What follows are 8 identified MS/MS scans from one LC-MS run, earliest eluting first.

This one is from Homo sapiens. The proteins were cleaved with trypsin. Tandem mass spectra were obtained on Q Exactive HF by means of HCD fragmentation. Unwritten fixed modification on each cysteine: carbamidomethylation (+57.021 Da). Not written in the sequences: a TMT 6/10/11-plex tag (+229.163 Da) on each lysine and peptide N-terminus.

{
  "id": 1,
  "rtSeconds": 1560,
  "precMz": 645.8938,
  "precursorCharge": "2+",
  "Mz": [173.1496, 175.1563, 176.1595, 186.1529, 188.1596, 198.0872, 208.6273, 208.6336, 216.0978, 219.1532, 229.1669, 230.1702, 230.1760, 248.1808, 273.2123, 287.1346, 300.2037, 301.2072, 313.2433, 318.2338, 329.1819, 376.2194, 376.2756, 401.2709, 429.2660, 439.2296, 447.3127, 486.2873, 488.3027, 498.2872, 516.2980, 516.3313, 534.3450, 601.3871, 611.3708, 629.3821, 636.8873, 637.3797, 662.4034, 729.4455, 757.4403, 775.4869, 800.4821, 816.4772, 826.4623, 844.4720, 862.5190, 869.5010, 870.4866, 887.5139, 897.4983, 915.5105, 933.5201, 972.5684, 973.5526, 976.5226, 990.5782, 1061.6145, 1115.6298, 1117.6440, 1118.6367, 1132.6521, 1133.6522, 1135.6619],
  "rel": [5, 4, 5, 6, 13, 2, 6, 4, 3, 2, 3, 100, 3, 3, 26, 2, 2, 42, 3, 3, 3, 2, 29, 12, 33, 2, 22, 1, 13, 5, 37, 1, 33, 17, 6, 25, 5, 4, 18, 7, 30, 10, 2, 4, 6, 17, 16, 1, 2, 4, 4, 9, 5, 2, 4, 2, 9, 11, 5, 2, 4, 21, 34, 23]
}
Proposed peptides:
1. AQSLQSAK: confident, 99%
Molecular formula: C50[13C]8H101N13[15N]2O17 | Matched intensity: 76% | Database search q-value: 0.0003
Fragment ions: y1 = 376.28 | y2 = 447.31 | y3 = 534.35 | y4 = 662.40 | y5 = 775.49 | y6 = 862.52 | y7 = 990.58 | b1 = 301.21 | b2 = 429.27 | b3 = 516.30 | b4 = 629.38 | b5 = 757.44 | b6 = 844.47 | b7 = 915.51 | y3-H2O = 516.33 | y7-H2O = 972.57 | y7-NH3 = 973.55 | b3-H2O = 498.29 | b4-H2O = 611.37 | b6-H2O = 826.46 | b7-H2O = 897.50 | a1 = 273.21 | a2 = 401.27 | a3 = 488.30 | a4 = 601.39 | a5 = 729.45 | a6 = 816.48 | a7 = 887.51 | precursor-H2O²⁺ = 636.89 | precursor-NH3²⁺ = 637.38 | internal QS-H2O = 198.09 | internal QS = 216.10 | internal QSA = 287.13 | internal QSL = 329.18 | tag ion = 230.17

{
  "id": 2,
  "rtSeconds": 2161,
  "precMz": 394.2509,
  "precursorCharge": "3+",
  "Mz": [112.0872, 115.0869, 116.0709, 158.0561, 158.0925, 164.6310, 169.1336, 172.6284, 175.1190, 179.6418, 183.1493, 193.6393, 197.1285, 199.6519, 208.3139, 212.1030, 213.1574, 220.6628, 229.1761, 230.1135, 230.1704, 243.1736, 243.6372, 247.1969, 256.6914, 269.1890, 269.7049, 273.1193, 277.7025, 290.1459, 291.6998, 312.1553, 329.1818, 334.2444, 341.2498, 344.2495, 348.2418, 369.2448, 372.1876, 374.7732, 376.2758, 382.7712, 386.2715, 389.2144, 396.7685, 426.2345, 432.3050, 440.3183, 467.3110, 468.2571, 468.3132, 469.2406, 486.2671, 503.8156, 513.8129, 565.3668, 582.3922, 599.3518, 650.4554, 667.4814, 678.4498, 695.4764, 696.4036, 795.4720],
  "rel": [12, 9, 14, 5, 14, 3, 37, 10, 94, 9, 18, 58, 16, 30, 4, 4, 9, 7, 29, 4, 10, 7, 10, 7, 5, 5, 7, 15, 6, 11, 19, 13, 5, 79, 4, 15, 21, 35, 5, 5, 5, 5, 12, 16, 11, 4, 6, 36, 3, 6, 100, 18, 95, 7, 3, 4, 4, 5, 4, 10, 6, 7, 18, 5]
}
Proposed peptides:
1. RVPIPVDR: confident, 99%
Molecular formula: C50[13C]4H94N15[15N]O13 | Matched intensity: 63% | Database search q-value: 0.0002
Fragment ions: y1 = 175.12 | y2 = 290.15 | y3 = 389.21 | y4 = 486.27 | y4²⁺ = 243.64 | y5 = 599.35 | y6 = 696.40 | y7 = 795.47 | b1 = 386.27 | b1²⁺ = 193.64 | b2²⁺ = 243.17 | b3 = 582.39 | b3²⁺ = 291.70 | b4 = 695.48 | b4²⁺ = 348.24 | b5²⁺ = 396.77 | b7²⁺ = 503.82 | y1-NH3 = 158.09 | y2-NH3 = 273.12 | y3-NH3 = 372.19 | y4-H2O = 468.26 | y4-NH3 = 469.24 | b2-NH3 = 468.31 | b3-NH3 = 565.37 | b4-NH3 = 678.45 | a4 = 667.48 | internal VP-CO = 169.13 | internal VP = 197.13 | internal PVD = 312.16 | immonium R-NH3 = 112.09 | tag ion = 230.17

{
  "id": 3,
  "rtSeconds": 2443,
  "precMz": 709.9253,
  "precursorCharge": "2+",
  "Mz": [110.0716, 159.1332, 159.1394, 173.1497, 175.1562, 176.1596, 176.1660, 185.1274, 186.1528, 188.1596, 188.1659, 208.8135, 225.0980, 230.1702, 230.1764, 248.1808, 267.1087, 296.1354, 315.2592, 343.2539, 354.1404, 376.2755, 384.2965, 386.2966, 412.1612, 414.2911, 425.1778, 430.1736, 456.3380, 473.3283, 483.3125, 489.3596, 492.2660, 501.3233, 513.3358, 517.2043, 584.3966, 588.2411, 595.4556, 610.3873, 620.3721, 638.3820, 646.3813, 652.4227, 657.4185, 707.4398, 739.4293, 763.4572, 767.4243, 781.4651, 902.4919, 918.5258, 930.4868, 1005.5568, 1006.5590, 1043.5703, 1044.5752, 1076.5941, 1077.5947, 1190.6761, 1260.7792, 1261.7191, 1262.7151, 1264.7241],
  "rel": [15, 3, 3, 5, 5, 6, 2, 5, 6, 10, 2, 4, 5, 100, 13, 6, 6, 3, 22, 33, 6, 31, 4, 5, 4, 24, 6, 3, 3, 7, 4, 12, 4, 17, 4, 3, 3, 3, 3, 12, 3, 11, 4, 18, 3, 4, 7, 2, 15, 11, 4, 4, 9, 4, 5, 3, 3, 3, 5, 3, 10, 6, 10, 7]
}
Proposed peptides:
1. LASHEYLK: confident, 99%
Molecular formula: C60[13C]8H109N13[15N]2O17 | Matched intensity: 73% | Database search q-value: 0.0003
Fragment ions: y1 = 376.28 | y2 = 489.36 | y3 = 652.42 | y4 = 781.47 | y5 = 918.53 | y6 = 1005.56 | y7 = 1076.59 | b1 = 343.25 | b2 = 414.29 | b3 = 501.32 | b4 = 638.38 | b5 = 767.42 | b6 = 930.49 | b7 = 1043.57 | y4-H2O = 763.46 | b3-H2O = 483.31 | b4-H2O = 620.37 | a1 = 315.26 | a2 = 386.30 | a3 = 473.33 | a4 = 610.39 | a5 = 739.43 | a6 = 902.49 | internal SH = 225.10 | internal HE = 267.11 | internal ASH = 296.14 | internal SHE = 354.14 | internal HEY-H2O = 412.16 | internal ASHE = 425.18 | internal HEY = 430.17 | internal SHEY = 517.20 | immonium H = 110.07 | tag ion = 230.17 | b7 iso1 = 1044.58

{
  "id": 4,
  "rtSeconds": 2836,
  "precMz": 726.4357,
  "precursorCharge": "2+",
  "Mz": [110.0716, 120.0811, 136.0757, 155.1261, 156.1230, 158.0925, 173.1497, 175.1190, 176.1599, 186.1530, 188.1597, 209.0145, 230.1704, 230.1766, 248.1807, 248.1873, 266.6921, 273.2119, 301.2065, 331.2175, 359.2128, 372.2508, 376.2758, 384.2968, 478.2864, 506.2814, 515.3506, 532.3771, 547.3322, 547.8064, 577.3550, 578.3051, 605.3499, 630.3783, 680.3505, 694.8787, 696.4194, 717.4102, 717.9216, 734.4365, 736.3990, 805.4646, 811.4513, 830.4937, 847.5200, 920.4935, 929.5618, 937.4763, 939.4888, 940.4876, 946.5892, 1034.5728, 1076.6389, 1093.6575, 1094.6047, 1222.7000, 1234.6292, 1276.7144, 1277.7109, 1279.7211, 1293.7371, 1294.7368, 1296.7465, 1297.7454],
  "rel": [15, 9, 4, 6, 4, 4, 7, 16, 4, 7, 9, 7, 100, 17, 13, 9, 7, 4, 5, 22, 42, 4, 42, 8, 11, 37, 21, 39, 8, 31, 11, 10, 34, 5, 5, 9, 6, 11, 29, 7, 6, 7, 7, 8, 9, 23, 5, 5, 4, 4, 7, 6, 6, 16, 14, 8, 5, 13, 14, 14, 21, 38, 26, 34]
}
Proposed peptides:
1. EFVISDRK: confident, 99%
Molecular formula: C60[13C]8H112N14[15N]2O18 | Matched intensity: 54% | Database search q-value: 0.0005
Fragment ions: y1 = 376.28 | y2 = 532.38 | y4 = 734.44 | y5 = 847.52 | y6 = 946.59 | y7 = 1093.66 | y7²⁺ = 547.33 | b1 = 359.21 | b2 = 506.28 | b3 = 605.35 | b5 = 805.46 | b6 = 920.49 | y2-NH3 = 515.35 | y3-NH3 = 630.38 | y4-NH3 = 717.41 | y5-NH3 = 830.49 | y6-NH3 = 929.56 | y7-NH3 = 1076.64 | a1 = 331.22 | a2 = 478.29 | a3 = 577.36 | precursor-NH3²⁺ = 717.92 | immonium F = 120.08 | tag ion = 230.17

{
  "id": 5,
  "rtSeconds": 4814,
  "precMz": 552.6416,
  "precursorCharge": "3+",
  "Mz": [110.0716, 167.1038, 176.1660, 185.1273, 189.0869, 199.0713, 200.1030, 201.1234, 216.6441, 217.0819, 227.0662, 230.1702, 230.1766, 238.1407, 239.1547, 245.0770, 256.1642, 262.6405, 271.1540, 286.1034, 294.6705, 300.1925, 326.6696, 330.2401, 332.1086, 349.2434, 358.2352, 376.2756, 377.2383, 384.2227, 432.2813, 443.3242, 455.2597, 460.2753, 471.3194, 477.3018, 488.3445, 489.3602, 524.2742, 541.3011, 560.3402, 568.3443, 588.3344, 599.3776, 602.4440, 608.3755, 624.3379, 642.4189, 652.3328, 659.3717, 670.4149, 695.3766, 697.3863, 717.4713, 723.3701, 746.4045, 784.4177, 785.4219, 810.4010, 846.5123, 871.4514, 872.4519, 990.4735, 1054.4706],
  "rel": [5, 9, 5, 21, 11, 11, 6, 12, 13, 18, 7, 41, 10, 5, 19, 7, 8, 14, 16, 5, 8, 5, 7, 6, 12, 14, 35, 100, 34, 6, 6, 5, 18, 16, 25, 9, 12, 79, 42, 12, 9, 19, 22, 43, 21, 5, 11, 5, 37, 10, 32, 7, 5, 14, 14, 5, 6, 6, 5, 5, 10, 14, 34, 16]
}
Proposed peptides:
1. FM(ox)QASEDLLK: confident, 99%
Molecular formula: C68[13C]8H124N14[15N]2O22S | Matched intensity: 52% | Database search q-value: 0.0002
Fragment ions: y1 = 376.28 | y2 = 489.36 | y3 = 602.44 | y4 = 717.47 | y5 = 846.51 | b1 = 377.24 | b2 = 524.27 | b3 = 652.33 | b4 = 723.37 | b5 = 810.40 | b7 = 1054.47 | b2-CH4SO = 460.28 | b3-CH4SO = 588.33 | b4-CH4SO = 659.37 | b5-CH4SO = 746.40 | b7-CH4SO = 990.47 | a1 = 349.24 | a3 = 624.34 | a4 = 695.38 | internal SED = 332.11 | tag ion = 230.17

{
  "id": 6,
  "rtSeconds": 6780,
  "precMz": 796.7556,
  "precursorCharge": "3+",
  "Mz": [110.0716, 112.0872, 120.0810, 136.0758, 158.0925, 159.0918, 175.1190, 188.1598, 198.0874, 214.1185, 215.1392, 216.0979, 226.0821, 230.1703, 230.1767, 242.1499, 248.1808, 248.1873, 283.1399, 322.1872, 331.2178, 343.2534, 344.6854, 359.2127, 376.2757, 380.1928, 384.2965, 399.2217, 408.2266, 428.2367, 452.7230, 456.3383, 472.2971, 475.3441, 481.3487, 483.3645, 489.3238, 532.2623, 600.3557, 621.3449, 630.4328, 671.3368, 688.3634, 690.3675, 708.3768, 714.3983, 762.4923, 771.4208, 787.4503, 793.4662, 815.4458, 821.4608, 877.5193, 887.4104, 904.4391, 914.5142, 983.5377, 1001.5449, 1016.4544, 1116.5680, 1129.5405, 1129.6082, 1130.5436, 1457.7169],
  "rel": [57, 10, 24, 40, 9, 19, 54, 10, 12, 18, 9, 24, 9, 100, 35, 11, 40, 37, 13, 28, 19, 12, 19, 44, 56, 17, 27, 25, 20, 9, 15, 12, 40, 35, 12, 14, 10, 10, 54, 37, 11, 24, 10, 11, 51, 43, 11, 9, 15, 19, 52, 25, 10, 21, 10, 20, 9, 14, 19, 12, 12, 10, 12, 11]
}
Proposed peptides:
1. ELQNTVSQLLESEGWNRR: confident, 99%
Molecular formula: C99[13C]4H167N30[15N]O34 | Matched intensity: 45% | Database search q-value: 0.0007
Fragment ions: y1 = 175.12 | y2 = 331.22 | y5 = 688.36 | y5²⁺ = 344.69 | y7 = 904.44 | y7²⁺ = 452.72 | b1 = 359.21 | b2 = 472.30 | b3 = 600.36 | b4 = 714.40 | b5 = 815.45 | b6 = 914.51 | b7 = 1001.54 | b8 = 1129.61 | y1-NH3 = 158.09 | y3-NH3 = 428.24 | y5-NH3 = 671.34 | y7-NH3 = 887.41 | y8-NH3 = 1016.45 | y9-NH3 = 1129.54 | y12-NH3 = 1457.72 | b7-H2O = 983.54 | a5 = 787.45 | immonium R-NH3 = 112.09 | immonium W = 159.09 | tag ion = 230.17 | y9-NH3 iso1 = 1130.54

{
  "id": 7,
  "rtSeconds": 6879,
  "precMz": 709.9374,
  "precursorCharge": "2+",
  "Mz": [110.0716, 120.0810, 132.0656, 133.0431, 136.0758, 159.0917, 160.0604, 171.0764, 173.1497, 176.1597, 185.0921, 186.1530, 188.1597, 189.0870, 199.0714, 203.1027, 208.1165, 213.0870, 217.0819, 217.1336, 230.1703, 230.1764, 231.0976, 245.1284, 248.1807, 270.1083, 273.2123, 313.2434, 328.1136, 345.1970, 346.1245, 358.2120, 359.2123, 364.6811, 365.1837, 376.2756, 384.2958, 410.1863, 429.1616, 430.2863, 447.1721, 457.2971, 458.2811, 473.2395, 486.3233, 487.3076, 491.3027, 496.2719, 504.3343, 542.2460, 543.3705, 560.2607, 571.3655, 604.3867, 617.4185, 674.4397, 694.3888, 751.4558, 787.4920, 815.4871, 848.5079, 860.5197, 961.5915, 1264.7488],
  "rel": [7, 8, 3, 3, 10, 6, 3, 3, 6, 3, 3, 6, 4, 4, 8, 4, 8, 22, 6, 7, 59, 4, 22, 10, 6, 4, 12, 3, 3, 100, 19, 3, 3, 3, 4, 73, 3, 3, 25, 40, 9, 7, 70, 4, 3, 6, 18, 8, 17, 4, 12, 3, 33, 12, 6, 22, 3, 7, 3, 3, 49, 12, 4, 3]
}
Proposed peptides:
1. DIIPFIDK: confident, 99%
Molecular formula: C62[13C]8H113N11[15N]2O17 | Matched intensity: 62% | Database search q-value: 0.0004
Fragment ions: y1 = 376.28 | y2 = 491.30 | y3 = 604.39 | y4 = 751.46 | y5 = 848.51 | y6 = 961.59 | b1 = 345.20 | b2 = 458.28 | b3 = 571.37 | b5 = 815.49 | a2 = 430.29 | a3 = 543.37 | a5 = 787.49 | internal PF-CO = 217.13 | internal PF = 245.13 | internal IPF = 358.21 | internal PFID = 473.24 | immonium F = 120.08 | tag ion = 230.17

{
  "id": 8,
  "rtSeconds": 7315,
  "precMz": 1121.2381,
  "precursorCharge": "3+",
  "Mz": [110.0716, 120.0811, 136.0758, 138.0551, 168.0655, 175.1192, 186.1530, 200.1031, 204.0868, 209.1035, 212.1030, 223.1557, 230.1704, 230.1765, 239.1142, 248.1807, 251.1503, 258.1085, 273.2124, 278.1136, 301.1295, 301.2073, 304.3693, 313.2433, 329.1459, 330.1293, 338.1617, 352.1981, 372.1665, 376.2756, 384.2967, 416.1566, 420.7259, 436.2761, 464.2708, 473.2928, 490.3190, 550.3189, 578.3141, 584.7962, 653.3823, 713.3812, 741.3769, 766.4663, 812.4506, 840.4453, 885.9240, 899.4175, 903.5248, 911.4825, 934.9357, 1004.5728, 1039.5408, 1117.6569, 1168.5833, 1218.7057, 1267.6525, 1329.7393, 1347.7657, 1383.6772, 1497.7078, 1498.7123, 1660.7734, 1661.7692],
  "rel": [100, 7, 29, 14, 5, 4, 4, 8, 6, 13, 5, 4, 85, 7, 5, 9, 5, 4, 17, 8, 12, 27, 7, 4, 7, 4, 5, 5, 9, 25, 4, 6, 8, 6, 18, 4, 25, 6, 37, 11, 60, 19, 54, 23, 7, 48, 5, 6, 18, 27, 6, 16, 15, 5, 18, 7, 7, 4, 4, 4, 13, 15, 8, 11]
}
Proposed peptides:
1. AYNYVAQEVDDYHAFQTLTHIYNK: confident, 99%
Molecular formula: C149[13C]8H227N35[15N]2O45 | Matched intensity: 89% | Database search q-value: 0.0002
Fragment ions: y1 = 376.28 | y2 = 490.32 | y3 = 653.38 | y4 = 766.47 | y5 = 903.52 | y6 = 1004.57 | y7 = 1117.66 | y8 = 1218.71 | b1 = 301.21 | b2 = 464.27 | b3 = 578.31 | b4 = 741.38 | b5 = 840.45 | b6 = 911.48 | b7 = 1039.54 | b8 = 1168.58 | b9 = 1267.65 | b11 = 1497.71 | b12 = 1660.77 | b13²⁺ = 899.42 | b14²⁺ = 934.94 | y2-NH3 = 473.29 | y9-NH3 = 1329.74 | a1 = 273.21 | a2 = 436.28 | a3 = 550.32 | a4 = 713.38 | a5 = 812.45 | internal AQ = 200.10 | internal HA = 209.10 | internal HI-CO = 223.16 | internal TH = 239.11 | internal HI = 251.15 | internal QE = 258.11 | internal YN = 278.11 | internal YH = 301.13 | internal AQE = 329.15 | internal VDD = 330.13 | internal LTH = 352.20 | internal YHA = 372.17 | internal DYH = 416.16 | immonium H = 110.07 | immonium F = 120.08 | immonium Y = 136.08 | tag ion = 230.17 | b11 iso1 = 1498.71 | b12 iso1 = 1661.77